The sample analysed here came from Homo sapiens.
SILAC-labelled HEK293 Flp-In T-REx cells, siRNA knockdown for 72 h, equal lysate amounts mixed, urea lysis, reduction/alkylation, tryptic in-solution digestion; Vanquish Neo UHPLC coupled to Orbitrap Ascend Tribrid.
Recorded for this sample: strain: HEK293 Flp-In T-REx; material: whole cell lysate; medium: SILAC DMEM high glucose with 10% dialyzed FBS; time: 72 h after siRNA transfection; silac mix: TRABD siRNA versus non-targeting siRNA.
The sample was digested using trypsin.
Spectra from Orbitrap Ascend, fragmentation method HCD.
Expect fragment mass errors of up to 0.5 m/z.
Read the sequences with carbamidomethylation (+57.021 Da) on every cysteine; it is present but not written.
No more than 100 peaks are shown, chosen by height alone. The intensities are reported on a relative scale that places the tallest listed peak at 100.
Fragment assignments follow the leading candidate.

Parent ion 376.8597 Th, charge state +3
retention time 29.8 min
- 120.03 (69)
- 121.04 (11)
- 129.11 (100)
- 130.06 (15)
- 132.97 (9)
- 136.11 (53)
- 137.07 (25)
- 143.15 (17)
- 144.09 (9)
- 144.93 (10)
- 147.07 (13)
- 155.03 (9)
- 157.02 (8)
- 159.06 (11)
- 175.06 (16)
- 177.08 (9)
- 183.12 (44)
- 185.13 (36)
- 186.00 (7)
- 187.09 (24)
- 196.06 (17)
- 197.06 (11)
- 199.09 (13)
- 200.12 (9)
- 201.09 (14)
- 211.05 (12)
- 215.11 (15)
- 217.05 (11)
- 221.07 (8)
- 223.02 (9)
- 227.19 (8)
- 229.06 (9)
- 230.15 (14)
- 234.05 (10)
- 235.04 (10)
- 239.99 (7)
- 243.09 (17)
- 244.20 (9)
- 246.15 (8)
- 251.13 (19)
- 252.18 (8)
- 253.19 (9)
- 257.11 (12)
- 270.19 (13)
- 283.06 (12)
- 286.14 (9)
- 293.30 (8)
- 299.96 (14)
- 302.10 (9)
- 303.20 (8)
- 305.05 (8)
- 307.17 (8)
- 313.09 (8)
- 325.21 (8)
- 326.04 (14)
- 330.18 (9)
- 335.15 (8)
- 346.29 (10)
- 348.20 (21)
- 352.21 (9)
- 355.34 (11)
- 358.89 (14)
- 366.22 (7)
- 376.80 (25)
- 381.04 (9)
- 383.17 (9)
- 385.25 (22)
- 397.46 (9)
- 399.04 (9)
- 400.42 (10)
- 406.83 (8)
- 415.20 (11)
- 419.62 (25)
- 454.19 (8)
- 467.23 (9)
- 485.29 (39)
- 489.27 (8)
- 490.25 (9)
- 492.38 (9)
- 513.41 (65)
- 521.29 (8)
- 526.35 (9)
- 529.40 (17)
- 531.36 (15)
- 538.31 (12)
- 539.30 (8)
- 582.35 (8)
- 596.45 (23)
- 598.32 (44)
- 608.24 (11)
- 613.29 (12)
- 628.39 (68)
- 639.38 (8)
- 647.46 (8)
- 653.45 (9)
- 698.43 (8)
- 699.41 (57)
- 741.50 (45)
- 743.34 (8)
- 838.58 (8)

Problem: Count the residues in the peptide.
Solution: 10 residues long.

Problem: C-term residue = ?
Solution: Residue: arginine (R).

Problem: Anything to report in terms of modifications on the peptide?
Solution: Modified: yes (a heavy SILAC label on R10).

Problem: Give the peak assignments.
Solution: y1 +R[+10.0083] (185.13); y2 +Y (348.20); y3 +H (485.29); y4 +L (598.32); y5 +T (699.41); y6++ +L (406.83); y9++ +GGD (521.29); y2-H2O (330.18); y3-H2O (467.23); imm. Y (136.11)

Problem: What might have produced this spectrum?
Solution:
#1 SGGDLTLHYR[+10.0083] (0.99)

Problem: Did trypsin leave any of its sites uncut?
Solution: The peptide contains none.